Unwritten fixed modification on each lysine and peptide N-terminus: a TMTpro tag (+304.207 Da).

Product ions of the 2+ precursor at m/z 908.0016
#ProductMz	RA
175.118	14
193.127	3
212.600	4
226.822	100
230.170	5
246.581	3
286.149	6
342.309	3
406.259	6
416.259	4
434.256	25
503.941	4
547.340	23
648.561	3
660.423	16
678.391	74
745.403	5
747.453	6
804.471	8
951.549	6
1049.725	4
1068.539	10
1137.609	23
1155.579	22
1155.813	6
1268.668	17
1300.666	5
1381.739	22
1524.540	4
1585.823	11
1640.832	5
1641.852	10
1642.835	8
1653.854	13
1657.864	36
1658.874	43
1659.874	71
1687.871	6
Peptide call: ELISGFADYVLQR, 99%
Modified residues: only the fixed ones; Chemical formula: C77[13C]7H132N18[15N]2O24; Monoisotopic mass: 1813.9899 Da; Mass error: -0.7 ppm; Cleavages seen: 10 of 12; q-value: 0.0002; Observed mass: 1813.989 Da; Order not shown by the fragments: A7-D8, L11-Q12
Labelled peaks: 175.118 y1 +R | 416.259 y3 +LQ | 678.391 y5 +YV | 1068.539 y9 | 1155.579 y10 +S | 1268.668 y11 +I | 1381.739 y12 +L | 434.256 b1 +E | 547.340 b2 +L | 660.423 b3 +I | 747.453 b4 +S | 804.471 b5 +G | 951.549 b6 +F | 1137.609 b8 +AD | 1300.666 b9 +Y | 286.149 y2-NH3 | 406.259 a1

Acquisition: The digestion used trypsin. Data acquired on Orbitrap Fusion Lumos.